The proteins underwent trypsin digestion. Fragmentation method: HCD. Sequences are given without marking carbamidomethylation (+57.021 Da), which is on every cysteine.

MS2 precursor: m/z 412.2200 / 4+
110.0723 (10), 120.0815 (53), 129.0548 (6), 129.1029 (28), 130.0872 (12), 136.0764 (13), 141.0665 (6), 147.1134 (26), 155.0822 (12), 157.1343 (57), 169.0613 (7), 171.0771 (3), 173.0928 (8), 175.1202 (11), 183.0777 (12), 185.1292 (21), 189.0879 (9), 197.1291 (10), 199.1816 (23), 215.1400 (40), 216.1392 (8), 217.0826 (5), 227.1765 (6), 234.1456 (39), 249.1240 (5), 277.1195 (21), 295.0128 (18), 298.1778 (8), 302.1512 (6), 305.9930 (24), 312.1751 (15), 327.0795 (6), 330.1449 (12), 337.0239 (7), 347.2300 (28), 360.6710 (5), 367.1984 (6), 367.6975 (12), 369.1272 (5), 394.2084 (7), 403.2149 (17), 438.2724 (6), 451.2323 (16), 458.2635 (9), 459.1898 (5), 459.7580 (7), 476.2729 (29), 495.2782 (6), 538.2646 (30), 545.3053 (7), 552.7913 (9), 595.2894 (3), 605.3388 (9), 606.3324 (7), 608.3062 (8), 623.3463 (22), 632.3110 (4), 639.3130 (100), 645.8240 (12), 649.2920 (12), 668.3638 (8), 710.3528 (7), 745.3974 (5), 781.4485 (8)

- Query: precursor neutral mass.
  Mass (neutral) 1644.851 Da, computed as (m/z − 1.00728) × 4.

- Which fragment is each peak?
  {"H immonium": 110.0723, "y1-H2O+": 129.1029, "y1-NH3+": 130.0872, "Y immonium": 136.0764, "y1+": 147.1134, "a2+": 199.1816, "b2+": 227.1765, "y3+": 438.2724, "y7++": 459.7580, "y8++": 495.2782, "y9++": 552.7913, "y10-H2O++": 608.3062, "y11++": 645.8240, "y5+": 668.3638, "y6+": 781.4485}

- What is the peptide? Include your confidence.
  LLEGEDAHLTQ(+0.98)YKK
ID confidence: secure, 99%
Other contenders: none